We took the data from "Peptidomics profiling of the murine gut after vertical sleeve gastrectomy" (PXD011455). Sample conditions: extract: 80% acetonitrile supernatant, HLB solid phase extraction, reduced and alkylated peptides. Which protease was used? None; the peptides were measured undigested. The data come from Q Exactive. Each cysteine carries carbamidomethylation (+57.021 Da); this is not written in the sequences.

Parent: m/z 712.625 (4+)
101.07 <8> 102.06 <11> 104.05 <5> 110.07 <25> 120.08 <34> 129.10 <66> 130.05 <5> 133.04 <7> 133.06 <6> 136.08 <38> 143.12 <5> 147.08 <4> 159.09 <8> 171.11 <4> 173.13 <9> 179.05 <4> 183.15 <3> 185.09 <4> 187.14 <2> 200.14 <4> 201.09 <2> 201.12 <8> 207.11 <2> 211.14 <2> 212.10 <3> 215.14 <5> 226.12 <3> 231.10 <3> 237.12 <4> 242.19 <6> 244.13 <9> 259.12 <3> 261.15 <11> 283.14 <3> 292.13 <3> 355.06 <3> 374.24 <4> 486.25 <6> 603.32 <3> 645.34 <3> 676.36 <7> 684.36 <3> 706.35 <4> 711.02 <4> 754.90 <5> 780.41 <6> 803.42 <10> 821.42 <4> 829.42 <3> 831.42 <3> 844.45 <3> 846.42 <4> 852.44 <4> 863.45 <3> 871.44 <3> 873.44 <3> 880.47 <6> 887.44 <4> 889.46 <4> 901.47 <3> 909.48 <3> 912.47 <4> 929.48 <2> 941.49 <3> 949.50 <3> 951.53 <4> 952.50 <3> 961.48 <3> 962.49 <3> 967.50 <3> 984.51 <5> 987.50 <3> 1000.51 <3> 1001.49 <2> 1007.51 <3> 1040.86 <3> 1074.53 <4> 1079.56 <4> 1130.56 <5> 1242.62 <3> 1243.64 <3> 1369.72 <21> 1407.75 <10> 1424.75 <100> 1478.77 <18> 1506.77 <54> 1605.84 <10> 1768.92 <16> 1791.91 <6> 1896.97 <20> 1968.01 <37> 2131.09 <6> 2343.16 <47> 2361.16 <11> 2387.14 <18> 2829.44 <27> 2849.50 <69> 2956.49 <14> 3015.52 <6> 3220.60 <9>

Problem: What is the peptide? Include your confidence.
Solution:
1. LSLKCRAPEVSQHVYQAYETILKN 0.99

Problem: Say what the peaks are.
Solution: 133.06 = y1 | 261.15 = y2 | 374.24 = y3 | 880.47 = y7 | 951.53 = y8 | 1079.56 = y9 | 1242.62 = y10 | 1478.77 = y12 | 961.48 = y16 2+ | 684.36 = y23 4+ | 201.12 = b2 | 1369.72 = b12 | 1506.77 = b13 | 1605.84 = b14 | 803.42 = b14 2+ | 1768.92 = b15 | 1896.97 = b16 | 1968.01 = b17 | 984.51 = b17 2+ | 2131.09 = b18 | 711.02 = b18 3+ | 1130.56 = b19 2+ | 2361.16 = b20 | 244.13 = y2-NH3 | 863.45 = y7-NH3 | 1001.49 = y17-NH3 2+ | 676.36 = b12-H2O 2+ | 2343.16 = b20-H2O | 173.13 = a2 | 187.14 = int TI-CO | 215.14 = int TI | 231.10 = int ET | 242.19 = int LK | 292.13 = int YQ | 101.07 = Imm-Q | 102.06 = Imm-E | 110.07 = Imm-H | 133.04 = Imm-C(cam) | 136.08 = Imm-Y